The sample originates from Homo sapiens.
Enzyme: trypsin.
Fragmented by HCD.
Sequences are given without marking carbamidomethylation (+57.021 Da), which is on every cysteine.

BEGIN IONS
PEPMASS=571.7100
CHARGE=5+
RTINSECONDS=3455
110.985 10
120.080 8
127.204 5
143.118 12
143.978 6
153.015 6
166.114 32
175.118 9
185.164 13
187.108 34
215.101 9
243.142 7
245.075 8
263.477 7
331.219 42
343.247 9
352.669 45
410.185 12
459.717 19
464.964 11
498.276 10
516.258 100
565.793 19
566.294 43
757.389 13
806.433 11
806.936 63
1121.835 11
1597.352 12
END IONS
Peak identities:
  120.080 immonium F
  166.114 y2^2
  175.118 y1
  187.108 a2
  215.101 b2
  245.075 int. DE
  331.219 y2
  352.669 y5^2
  410.185 y6^2
  459.717 y7^2
  516.258 y8^2
  565.793 y9^2
  806.433 b13^2
Candidate: DVNKKFSVRYFLNLVLVDEEDRR
Probability correct: 90%
Modifications: none | Elemental formula: C128H204N36O38 | Precursor mass error: -0.0 ppm | Cleavages seen: 9 of 22 | From protein: Vacuolar protein sorting-associated protein 26A (VPS26A, O75436) | Position in protein: 263-285 | Species: Homo sapiens